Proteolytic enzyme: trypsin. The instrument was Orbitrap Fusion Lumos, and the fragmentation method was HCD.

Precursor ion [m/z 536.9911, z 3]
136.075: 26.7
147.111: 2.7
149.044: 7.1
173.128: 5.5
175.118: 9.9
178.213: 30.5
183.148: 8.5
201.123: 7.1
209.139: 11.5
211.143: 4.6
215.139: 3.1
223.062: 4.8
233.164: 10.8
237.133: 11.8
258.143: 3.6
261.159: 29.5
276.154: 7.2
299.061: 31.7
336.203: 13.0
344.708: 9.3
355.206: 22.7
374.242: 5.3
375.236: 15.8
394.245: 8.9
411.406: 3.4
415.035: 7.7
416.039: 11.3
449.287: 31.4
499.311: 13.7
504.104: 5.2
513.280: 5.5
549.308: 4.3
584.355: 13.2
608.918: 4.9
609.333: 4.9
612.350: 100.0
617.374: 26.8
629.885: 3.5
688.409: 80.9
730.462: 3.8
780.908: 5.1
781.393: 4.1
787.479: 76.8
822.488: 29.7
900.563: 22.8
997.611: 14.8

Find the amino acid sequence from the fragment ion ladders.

Precursor m/z 536.9911, charge 3+, neutral mass 1607.951 Da.

y ladder, read from the C-terminal end, beginning with water plus a proton (19.018):
y1 175.118: +156.100 = R
y3 375.236: +200.118 = a gap that could be L/I + S, or T + V
y 617.374: +242.138 = a gap that could be E + L/I, or K + N
y 688.409: +71.035 = A
y 787.479: +99.070 = V
y 900.563: +113.084 = L/I
y 997.611: +97.048 = P
What remains between the final y ion and the whole peptide (MH+)? 611.35 = an unresolved gap

b ladder from the N-terminus, baseline proton = 1.007:
b2 237.133: +236.126 = a gap that could be H + V
b3 336.203: +99.070 = V
b4 449.287: +113.084 = L/I
b5 612.350: +163.063 = Y
b7 822.488: +210.138 = a gap that could be L/I + P

Sequence with mass gaps: [236.126]VLYPLVA[242.138][200.118]R. Any L could be I.

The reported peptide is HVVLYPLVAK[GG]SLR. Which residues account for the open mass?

Gap 236.126 -> HV (236.127)
Gap 242.138 -> K[GG] (242.138)
Gap 200.118 -> SL (200.116)
Its calculated mass is 1607.951 Da, and the precursor gives 1607.951.

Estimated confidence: 99%
Peak identities: immonium Y 136.075, int. SL-CO 173.128, y1 175.118, int. PL-CO 183.148, int. SL 201.123, a2 209.139, int. PL 211.143, b2 237.133, b3 336.203, y5(2+) 344.708, b6(2+) 355.206, y3 375.236, y6(2+) 394.245, b4 449.287, y8(2+) 499.311, a5 584.355, b5 612.350, y4 617.374, y5 688.409, y6 787.479, b7 822.488, y7 900.563, y8 997.611